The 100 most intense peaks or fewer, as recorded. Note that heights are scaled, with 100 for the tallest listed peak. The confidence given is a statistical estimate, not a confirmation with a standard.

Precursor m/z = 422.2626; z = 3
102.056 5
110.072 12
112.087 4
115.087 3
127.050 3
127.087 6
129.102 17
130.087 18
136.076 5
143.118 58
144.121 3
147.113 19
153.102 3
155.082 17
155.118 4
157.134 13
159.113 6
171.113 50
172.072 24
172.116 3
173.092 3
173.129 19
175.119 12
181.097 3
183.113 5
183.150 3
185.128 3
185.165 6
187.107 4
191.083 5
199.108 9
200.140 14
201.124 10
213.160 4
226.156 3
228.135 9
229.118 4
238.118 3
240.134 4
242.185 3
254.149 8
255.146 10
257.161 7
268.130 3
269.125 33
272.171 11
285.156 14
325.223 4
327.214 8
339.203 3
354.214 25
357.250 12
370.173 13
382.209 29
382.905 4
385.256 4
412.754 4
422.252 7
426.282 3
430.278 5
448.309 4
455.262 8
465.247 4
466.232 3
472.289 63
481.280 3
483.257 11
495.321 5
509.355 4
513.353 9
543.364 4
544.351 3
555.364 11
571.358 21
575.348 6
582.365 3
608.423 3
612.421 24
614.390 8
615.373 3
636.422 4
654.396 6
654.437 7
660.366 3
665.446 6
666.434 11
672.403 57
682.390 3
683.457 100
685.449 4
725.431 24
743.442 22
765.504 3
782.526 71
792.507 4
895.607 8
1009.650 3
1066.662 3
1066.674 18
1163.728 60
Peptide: TPGNIVAVRPLK, 0.99
Mods: none | Formula: C57H101N17O15 | Monoisotopic mass: 1263.7663 Da | Precursor mass error: -0.3 ppm | Protein match: Cell shape-determining protein MreB (mreB2, A0ABY3Z675) | Neutral mass: 1263.766 Da
Peak annotations: 112.09 is immonium R-NH3 | 129.10 is y1-H2O | 130.09 is y1-NH3 | 147.11 is y1 | 171.11 is a2 | 172.12 is a2+i | 181.10 is b2-H2O | 199.11 is b2 | 228.14 is a3 | 238.12 is b3-H2O | 242.19 is y2-H2O | 269.13 is int PGN | 285.16 is int GNI | 327.21 is int AVR | 357.25 is y3 | 370.17 is b4 | 382.21 is int PGNI | 426.28 is int VAVR | 448.31 is y8²⁺ | 455.26 is a5 | 465.25 is b5-H2O | 466.23 is b5-NH3 | 481.28 is int PGNIV | 483.26 is b5 | 513.35 is y4 | 582.37 is y11²⁺ | 612.42 is y5 | 666.43 is y6-NH3 | 683.46 is y6 | 765.50 is y7-NH3 | 782.53 is y7 | 895.61 is y8 | 1009.65 is y9 | 1066.67 is y10 | 1163.73 is y11

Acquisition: Organism: Streptomyces rimosus subsp. rimosus. Experimental condition: material: cells. Peptides were produced with trypsin as the protease. Run on Q Exactive HF. Peaks come from MaxQuant's processed lists, in which most multiply charged fragments are given as 1+.